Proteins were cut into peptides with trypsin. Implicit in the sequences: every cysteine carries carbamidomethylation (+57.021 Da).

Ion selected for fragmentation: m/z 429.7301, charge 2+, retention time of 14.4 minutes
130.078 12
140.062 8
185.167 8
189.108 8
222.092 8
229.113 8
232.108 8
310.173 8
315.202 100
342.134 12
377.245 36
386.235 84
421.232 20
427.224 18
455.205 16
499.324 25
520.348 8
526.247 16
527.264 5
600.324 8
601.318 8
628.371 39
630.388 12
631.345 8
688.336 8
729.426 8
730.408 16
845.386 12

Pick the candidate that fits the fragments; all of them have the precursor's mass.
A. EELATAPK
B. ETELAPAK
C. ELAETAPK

Choose B, ETELAPAK. A count of matched b and y ions gives 2 for A, 5 for B and 2 for C.

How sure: firm
Labelled peaks:
315.202 → y3
342.134 → b3-H2O
386.235 → y4
455.205 → b4-H2O
499.324 → y5
526.247 → b5-H2O
628.371 → y6
729.426 → y7